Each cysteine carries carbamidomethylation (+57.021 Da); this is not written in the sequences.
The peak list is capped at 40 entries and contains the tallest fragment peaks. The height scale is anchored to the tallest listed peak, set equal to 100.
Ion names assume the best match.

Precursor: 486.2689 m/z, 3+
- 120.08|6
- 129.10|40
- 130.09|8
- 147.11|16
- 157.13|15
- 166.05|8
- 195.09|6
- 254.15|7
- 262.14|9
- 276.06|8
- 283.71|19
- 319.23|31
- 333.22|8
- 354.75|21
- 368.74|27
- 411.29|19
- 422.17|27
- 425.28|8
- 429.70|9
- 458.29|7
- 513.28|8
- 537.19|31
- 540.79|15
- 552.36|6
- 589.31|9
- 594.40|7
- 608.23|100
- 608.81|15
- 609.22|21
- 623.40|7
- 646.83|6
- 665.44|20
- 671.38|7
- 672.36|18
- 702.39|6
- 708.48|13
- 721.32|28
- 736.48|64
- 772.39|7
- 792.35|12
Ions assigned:
* 608.23 = y5
* 736.48 = b7
* 129.10 = y1-H2O
* 537.19 = y4
* 721.32 = y6
* 368.74 = b7++
* 422.17 = y3
* 665.44 = b6
* 672.36 = y12++
* 147.11 = y1
* 708.48 = a7
* 792.35 = y7
* 262.14 = y2
* 425.28 = b8++
* 130.09 = y1-NH3
* 333.22 = b6++
* 276.06 = int DC
* 594.40 = b5
* 646.83 = b12-H2O++
Sequences that fit:
1) LKRPVAAIADCDK (confidence 0.99)
Modified residues: only the fixed ones; Formula: C62H109N19O19S; Error: -1.3 ppm; Intensity explained: 65%; Cleavages seen: 9 of 12; Protein match: STI1 domain-containing protein (hip-1, G5EE04); Protein's organism: Caenorhabditis elegans; Measured neutral mass: 1455.785 Da; Residues the ladder does not order: K2-V5

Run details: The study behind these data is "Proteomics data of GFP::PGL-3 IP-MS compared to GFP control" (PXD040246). Derived from Caenorhabditis elegans. Sample conditions: material: embryos; treatment: heat stress (26 °C); extract: GFP-Trap immunoprecipitation. Cleaved with trypsin. The spectra come from Orbitrap Exploris 480, and fragmentation was by HCD.